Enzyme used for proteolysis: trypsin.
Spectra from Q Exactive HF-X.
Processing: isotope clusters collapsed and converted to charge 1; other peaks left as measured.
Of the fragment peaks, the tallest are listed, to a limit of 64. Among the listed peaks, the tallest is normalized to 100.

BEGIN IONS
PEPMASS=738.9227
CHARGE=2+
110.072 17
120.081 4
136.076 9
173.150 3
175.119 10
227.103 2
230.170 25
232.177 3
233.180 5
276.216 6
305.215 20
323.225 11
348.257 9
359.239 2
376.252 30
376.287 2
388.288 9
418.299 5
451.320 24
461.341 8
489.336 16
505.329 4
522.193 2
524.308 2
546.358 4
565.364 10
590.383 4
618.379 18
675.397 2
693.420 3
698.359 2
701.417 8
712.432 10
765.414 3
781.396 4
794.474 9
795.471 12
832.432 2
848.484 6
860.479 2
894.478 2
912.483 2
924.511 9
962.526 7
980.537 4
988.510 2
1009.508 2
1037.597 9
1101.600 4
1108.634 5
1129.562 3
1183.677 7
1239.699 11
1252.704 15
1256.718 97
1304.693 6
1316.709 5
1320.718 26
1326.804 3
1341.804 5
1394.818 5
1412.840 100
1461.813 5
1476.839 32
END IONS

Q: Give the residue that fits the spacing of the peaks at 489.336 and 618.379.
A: The gap equals 129.043 and corresponds to glutamate (E), which has a residue mass of 129.043.

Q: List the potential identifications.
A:
  (tmtpro)-AIEM(ox)FNK(tmtpro) (99%)

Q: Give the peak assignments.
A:
* 451.320 = y1
* 565.364 = y2
* 712.432 = y3
* 988.510 = y5
* 1101.600 = y6
* 376.252 = b1
* 489.336 = b2
* 618.379 = b3
* 765.414 = b4
* 912.483 = b5
* 795.471 = y4-CH4SO
* 924.511 = y5-CH4SO
* 1037.597 = y6-CH4SO
* 701.417 = b4-CH4SO
* 848.484 = b5-CH4SO
* 894.478 = b5-H2O
* 962.526 = b6-CH4SO
* 1009.508 = b6-NH3
* 348.257 = a1
* 461.341 = a2
* 590.383 = a3
* 1476.839 = parent
* 120.081 = Imm-F
* 305.215 = intact tag